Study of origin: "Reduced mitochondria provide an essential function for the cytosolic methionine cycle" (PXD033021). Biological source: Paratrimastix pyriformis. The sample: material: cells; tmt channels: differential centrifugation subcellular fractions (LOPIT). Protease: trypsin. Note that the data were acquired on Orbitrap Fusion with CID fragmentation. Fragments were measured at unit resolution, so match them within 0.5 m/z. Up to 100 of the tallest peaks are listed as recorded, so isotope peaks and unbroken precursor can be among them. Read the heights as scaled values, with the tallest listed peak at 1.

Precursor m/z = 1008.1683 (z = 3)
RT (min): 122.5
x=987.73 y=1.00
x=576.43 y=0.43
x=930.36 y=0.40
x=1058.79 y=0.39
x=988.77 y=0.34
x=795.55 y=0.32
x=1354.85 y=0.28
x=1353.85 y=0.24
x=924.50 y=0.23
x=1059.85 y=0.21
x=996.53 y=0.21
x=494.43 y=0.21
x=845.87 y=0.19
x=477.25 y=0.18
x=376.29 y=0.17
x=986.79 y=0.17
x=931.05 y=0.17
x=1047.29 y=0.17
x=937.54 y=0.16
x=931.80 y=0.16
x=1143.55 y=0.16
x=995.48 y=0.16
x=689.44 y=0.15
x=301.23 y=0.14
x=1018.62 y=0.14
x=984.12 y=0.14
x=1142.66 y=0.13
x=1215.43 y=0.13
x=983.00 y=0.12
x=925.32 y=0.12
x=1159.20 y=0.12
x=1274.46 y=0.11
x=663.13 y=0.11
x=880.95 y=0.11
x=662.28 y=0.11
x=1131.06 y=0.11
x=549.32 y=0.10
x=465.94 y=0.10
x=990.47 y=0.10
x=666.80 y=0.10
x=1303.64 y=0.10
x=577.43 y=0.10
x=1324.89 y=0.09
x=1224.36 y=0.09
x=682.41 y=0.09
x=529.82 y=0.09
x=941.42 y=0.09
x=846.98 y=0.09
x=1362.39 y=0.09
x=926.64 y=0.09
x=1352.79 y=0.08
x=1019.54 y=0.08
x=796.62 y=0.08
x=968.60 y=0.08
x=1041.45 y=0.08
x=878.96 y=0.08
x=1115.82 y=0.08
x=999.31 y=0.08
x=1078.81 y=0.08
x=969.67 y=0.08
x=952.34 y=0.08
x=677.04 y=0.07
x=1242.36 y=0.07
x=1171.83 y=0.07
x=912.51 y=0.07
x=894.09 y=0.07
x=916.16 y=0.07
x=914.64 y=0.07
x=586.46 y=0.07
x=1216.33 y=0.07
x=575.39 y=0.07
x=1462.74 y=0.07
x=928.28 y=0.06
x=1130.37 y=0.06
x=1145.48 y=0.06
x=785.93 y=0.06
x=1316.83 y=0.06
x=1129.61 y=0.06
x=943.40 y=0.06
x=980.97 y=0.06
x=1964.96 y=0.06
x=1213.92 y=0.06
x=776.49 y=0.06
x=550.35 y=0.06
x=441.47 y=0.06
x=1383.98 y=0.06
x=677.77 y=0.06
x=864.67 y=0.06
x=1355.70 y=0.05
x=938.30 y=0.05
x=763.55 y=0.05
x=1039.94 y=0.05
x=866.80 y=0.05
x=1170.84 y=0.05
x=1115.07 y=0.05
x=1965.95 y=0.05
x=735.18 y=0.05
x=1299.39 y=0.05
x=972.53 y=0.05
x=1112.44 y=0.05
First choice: (+229.16)-APGNLLEAM(+15.99)C(+57.02)C(+57.02)DGGC(+57.02)IAGPGSIVTK(+229.16) (0.99)
Calculated mass: 3021.4798 Da
Error: +1.1 ppm
Backbone bonds with an ion: 16 of 24
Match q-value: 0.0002
Species: Paratrimastix pyriformis
Precursor neutral mass: 3021.483 Da
Stretches of unproven order: P2-L5, D12-C15, P19-G20
Labelled peaks: 376.29 y1 | 477.25 y2 | 576.43 y3 | 689.44 y4 | 776.49 y5 | 930.36 y7 | 465.94 y7 2+ | 987.73 y8 | 494.43 y8 2+ | 1058.79 y9 | 529.82 y9 2+ | 1171.83 y10 | 586.46 y10 2+ | 941.42 y16 2+ | 301.23 b1 | 682.41 b5 | 795.55 b6 | 924.50 b7 | 995.48 b8 | 1142.66 b9 | 1462.74 b11 | 926.64 b15 2+ | 1964.96 b16 | 983.00 b16 2+ | 1018.62 b17 2+ | 1047.29 b18 2+ | 1224.36 b22 2+ | 912.51 y7-H2O | 1352.79 y24-H2O 2+ | 577.43 y3 isotope | 796.62 b6 isotope | 925.32 b7 isotope | 988.77 y8 isotope | 1059.85 y9 isotope | 1965.95 b16 isotope